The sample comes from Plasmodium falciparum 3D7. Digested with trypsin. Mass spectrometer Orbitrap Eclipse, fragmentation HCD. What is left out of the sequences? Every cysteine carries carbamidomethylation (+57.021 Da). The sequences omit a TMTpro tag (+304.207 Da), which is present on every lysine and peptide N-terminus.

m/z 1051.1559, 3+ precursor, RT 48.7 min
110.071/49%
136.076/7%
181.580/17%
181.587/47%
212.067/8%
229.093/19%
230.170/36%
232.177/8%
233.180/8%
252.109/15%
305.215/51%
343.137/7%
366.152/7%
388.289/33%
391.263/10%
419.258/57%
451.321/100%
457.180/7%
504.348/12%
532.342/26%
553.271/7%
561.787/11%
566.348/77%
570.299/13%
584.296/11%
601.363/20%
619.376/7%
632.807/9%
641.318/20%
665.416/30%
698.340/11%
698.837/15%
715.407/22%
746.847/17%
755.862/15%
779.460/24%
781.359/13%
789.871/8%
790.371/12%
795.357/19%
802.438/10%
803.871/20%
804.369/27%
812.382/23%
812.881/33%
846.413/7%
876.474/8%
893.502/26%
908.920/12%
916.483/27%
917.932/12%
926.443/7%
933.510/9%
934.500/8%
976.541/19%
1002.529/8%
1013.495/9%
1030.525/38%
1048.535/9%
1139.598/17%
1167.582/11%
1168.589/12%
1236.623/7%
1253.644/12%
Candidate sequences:
- NLSNS[Phospho]NNHNNNNINYM[Oxidation]NNVDK, 85%
- NLS[Phospho]NSNNHNNNNINYM[Oxidation]NNVDK, 15%
Too few site-determining ions to place the modification firmly.
Formula: C113[13C]14H202N37[15N]4O48PS
Theoretical neutral mass: 3150.4435 Da
Precursor mass error: +0.7 ppm
Matched intensity: 67%
Source protein: Uncharacterized protein (PF3D7_1014900, Q8IJP6)
Organism: Plasmodium falciparum
Order not fixed by the main ion series: N4-M16
Marked peaks (top candidate):
- y1, 451.321
- y2, 566.348
- y3, 665.416
- y4, 779.460
- y5, 893.502
- b1, 419.258
- b2, 532.342
- b3, 619.376
- y5-NH3, 876.474
- y6-CH4SO, 976.541
- y7-CH4SO, 1139.598
- y8-CH4SO, 1253.644
- b3-H2O, 601.363
- b4-H2O, 715.407
- b5-H3PO4, 802.438
- b6-H3PO4, 916.483
- b7-H3PO4, 1030.525
- b8-H3PO4, 1167.582
- b8-H3PO4(2+), 584.296
- b9-H3PO4(2+), 641.318
- b10-H3PO4(2+), 698.340
- b12-H3PO4(2+), 812.382
- a1, 391.263
- a2, 504.348
- internal NN, 229.093
- internal NH, 252.109
- internal NNN, 343.137
- internal NNH, 366.152
- internal NNNN, 457.180
- imm. H, 110.071
- imm. Y, 136.076
- cleaved tag, 305.215
- b10-H3PO4(2+) isotope, 698.837
- b12-H3PO4(2+) isotope, 812.881
- b8-H3PO4 isotope, 1168.589